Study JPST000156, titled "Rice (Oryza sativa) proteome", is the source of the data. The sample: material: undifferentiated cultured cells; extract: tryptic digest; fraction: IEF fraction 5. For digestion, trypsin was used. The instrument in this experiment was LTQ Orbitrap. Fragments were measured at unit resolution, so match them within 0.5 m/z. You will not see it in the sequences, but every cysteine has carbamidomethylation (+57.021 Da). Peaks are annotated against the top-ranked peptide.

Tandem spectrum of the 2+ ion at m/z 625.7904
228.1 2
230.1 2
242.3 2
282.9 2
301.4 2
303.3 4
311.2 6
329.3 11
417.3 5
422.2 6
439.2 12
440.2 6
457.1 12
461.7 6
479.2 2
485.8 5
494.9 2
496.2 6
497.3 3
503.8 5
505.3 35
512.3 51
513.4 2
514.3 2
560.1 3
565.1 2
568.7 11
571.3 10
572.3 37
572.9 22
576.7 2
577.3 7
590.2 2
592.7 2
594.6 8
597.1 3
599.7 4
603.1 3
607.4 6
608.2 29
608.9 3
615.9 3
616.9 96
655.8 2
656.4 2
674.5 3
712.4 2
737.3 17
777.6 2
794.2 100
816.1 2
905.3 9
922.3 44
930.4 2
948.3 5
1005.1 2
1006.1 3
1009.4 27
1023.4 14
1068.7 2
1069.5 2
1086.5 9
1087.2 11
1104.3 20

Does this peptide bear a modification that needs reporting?
No reportable modification.

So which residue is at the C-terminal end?
Lysine (K).

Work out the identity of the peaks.
y3 +GVK 303.3; y4 +N 417.3; y5 +C 577.3; y6 +C 737.3; y7 +G 794.2; y8 +Q 922.3; y8 2+ 461.7; y9 +T 1023.4; y9 2+ 512.3; y10 2+ +L 568.7; b4 329.3; b5 +Q 457.1; b9 948.3; b11 +GV 1104.3; y8-NH3 905.3; b4-H2O 311.2; b5-H2O 439.2; b6-H2O 496.2; b9-H2O 930.4; b11-H2O 1086.5; b11-NH3 1087.2; prec-H2O 2+ 616.9

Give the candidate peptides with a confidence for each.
{"GGLTQGCCNGVK": "99%"}

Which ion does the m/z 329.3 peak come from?
The annotation at m/z 329.3 is b4, which stands for the first 4 residues (GGLT), charge 1+.

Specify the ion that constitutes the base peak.
m/z 794.2 = y7; the last 7 residues (GCCNGVK), charge 1+.

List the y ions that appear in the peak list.
y3, y4, y5, y6, y7, y8, y9 and y10.

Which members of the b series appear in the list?
b4, b5, b9 and b11.